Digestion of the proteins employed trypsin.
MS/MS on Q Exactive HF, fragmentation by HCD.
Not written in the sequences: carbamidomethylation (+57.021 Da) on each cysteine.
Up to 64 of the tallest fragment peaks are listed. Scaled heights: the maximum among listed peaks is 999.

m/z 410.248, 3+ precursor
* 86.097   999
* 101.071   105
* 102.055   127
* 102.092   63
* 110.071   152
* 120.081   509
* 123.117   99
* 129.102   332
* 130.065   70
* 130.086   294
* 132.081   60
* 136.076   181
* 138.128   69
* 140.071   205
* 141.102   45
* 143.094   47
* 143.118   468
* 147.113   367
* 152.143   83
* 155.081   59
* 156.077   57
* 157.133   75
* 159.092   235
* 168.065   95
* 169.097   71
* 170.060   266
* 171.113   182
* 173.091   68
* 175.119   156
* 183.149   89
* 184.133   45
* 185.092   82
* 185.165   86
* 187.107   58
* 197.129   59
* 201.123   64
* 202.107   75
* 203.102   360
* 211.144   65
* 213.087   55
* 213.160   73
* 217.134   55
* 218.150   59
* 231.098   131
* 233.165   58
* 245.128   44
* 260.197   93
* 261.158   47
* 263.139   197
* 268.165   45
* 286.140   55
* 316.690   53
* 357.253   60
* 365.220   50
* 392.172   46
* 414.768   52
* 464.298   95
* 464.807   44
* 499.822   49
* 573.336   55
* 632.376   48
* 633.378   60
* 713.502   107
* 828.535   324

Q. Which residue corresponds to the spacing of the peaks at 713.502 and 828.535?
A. A gap of 115.033 fits aspartate (D), residue mass 115.027.

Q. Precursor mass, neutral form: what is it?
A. Neutral mass = 3 × (m/z − 1.00728) = 1227.722 Da.

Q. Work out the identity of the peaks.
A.
147.11	y1
260.20	y2
713.50	y6
357.25	y6^2
828.54	y7
414.77	y7^2
464.30	y8^2
499.82	y9^2
231.10	b2
129.10	y1-H2O
130.09	y1-NH3
213.09	b2-H2O
203.10	a2
286.14	int AVD
86.10	imm. L/I
102.06	imm. E

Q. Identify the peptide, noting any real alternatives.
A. TEAVDALRLLK (firm)

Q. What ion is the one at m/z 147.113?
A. m/z 147.113 is identified as y1, representing the last residue (K), charge 1+.